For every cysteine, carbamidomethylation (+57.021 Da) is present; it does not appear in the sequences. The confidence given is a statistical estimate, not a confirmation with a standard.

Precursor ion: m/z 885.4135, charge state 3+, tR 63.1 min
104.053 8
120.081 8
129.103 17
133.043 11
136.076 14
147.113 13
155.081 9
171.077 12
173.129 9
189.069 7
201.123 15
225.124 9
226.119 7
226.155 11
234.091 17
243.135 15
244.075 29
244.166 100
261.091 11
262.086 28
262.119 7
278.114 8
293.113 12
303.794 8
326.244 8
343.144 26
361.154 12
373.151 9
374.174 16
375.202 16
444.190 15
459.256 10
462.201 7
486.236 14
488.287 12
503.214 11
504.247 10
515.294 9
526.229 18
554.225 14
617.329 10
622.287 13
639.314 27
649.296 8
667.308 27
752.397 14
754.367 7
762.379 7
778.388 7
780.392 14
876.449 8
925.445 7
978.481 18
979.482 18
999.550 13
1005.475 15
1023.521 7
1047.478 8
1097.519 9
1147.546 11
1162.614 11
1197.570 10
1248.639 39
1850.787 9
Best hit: CTVTVEDINDMQPQFVFDRDPK
Reliability: confident, 99%
Not ruled out: none
PTMs: only the fixed ones
Monoisotopic mass: 2653.2152 Da
Precursor mass error: +1.3 ppm
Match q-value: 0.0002
Precursor neutral mass: 2653.219 Da
Stretches of unproven order: C1-T2, E6-D7, I8-D10, M11-Q12, P13-Q14, V16-D18, R19-D20
Interpreted peaks: 104.053 imm(M); 120.081 imm(F); 129.103 y1-H2O+; 133.043 a1+; 147.113 y1+; 173.129 int(TV-CO); 201.123 int(TV); 226.119 int(QP); 226.155 y2-H2O+; 234.091 a2+; 244.075 b2-H2O+; 244.166 y2+; 262.086 b2+; 343.144 b3-H2O+; 361.154 b3+; 375.202 int(QFV); 444.190 b4-H2O+; 462.201 b4+; 515.294 y4+; 754.367 y12++; 876.449 y7+; 925.445 y15++; 1023.521 y8+; 1047.478 y17++; 1147.546 y19++; 1248.639 y10+

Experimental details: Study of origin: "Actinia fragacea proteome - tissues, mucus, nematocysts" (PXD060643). Species: Actinia fragacea. Recorded for this sample: extract: SDT buffer protein extract, trypsin digest. The protein sample was treated with trypsin for digestion. Measured on Q Exactive HF (HCD).